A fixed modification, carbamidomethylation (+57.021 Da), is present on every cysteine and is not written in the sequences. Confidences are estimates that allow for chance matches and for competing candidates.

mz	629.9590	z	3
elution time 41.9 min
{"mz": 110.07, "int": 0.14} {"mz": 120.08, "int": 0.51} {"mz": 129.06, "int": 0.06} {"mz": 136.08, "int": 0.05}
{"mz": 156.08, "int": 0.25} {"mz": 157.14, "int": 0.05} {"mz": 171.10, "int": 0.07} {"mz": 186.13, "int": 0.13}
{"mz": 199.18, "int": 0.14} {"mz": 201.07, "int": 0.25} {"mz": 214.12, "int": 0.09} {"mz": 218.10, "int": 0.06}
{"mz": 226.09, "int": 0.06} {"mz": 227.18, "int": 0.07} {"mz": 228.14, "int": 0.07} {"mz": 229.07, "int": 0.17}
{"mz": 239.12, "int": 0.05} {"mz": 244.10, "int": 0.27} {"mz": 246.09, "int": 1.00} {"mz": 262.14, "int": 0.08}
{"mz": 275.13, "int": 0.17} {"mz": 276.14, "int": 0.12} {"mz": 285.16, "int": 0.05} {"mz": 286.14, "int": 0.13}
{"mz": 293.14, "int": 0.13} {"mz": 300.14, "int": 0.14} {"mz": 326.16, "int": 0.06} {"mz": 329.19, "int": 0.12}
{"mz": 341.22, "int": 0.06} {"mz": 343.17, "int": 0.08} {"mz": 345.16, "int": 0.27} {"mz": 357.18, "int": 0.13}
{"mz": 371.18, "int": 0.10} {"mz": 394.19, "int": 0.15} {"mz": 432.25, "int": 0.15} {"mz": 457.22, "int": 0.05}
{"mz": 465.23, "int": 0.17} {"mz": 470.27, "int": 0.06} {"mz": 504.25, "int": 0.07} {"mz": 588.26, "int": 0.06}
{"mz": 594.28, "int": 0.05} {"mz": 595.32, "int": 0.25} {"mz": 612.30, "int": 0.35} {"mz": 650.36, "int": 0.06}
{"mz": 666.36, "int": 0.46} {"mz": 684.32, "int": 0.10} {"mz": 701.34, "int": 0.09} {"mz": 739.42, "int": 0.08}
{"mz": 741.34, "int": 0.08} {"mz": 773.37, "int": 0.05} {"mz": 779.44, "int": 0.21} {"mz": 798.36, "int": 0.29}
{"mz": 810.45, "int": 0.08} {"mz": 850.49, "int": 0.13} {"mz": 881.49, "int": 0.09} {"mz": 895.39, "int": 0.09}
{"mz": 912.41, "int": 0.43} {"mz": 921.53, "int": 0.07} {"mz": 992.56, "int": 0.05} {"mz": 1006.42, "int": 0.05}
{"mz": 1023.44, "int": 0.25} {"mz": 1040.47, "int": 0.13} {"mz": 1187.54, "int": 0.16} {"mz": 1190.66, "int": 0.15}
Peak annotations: 246.09 (b2), 120.08 (Imm-F), 912.41 (y8), 612.30 (y5), 798.36 (y7), 345.16 (b3), 244.10 (internal-AGD), 1023.44 (y9-NH3), 156.08 (y1), 275.13 (y2-H2O), 229.07 (b2-NH3), 465.23 (y4), 1187.54 (y10), 394.19 (y3), 110.07 (Imm-H), 1040.47 (y9), 293.14 (y2), 186.13 (internal-NV-CO), 357.18 (internal-AGDL), 286.14 (internal-GDL), 276.14 (internal-FQ), 684.32 (b7-NH3), 214.12 (internal-NV), 701.34 (b7), 895.39 (y8-NH3), 741.34 (y6), 343.17 (internal-VAGD), 228.14 (internal-VAG), 504.25 (internal-DLFQ), 218.10 (a2), 588.26 (b6), 594.28 (y10^2), 285.16 (internal-NVA), 239.12 (internal-TH)
Sequence: MNVAGDLFQNGEFATHH - high
Modified residues: none
Formula: C82H118N24O26S
Calculated monoisotopic mass: 1886.8370 Da
Precursor error: +9.6 ppm
Intensity explained: 66%
Bond coverage: 13 of 16
Protein match: Zinc finger MYM-type protein 5 (ZMYM5, Q9UJ78)
Residues: 177-193
Organism: Homo sapiens
Observed mass: 1886.855 Da

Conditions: Sample from Homo sapiens. The spectra were recorded with HCD fragmentation.